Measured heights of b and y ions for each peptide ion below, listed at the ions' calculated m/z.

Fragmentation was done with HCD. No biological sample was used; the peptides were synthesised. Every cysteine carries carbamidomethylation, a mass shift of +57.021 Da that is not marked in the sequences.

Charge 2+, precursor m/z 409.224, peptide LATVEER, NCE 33
175.119 28 y1
185.128 26 b2
266.640 2 y4++
286.176 3 b3
304.162 35 y2
433.204 39 y3
532.273 26 y4
633.320 100 y5
704.357 55 y6

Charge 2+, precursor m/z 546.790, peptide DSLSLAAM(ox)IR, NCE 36
175.119 23 y1
203.066 46 b2
288.203 11 y2
316.150 13 b3
345.702 3 y6++
403.182 14 b4
435.238 11 y3
506.276 49 y4
577.313 100 y5
690.397 50 y6
777.429 86 y7
890.513 6 y8

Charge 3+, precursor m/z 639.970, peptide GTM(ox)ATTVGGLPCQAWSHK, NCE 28
147.113 6 y1
159.076 6 b2
284.172 2 y2
306.112 11 b3
371.204 9 y3
377.149 7 b4
458.708 1 y7++
478.197 2 b5
507.235 100 y8++
557.283 8 y4
563.777 2 y9++
592.287 10 y10++
620.798 32 y11++
628.320 9 y5
670.332 22 y12++
720.856 22 y13++
756.379 10 y6
771.380 33 y14++
806.899 30 y15++
880.416 11 y16++
916.409 8 y7
1013.462 86 y8
1126.546 2 y9
1183.568 3 y10
1240.589 16 y11

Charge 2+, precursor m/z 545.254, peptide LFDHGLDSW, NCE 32
205.097 100 y1
261.160 6 b2
292.129 42 y2
376.187 2 b3
513.246 33 b4
570.267 40 b5
683.351 27 b6
714.321 6 y6
798.378 65 b7
829.348 10 y7
885.410 44 b8
976.416 15 y8

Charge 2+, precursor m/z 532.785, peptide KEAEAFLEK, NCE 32
147.113 81 y1
258.145 66 b2
276.155 42 y2
329.182 8 b3
389.239 34 y3
458.225 8 b4
529.262 15 b5
536.308 21 y4
607.345 28 y5
676.330 38 b6
736.388 15 y6
789.414 40 b7
807.425 100 y7
918.457 36 b8
936.467 100 y8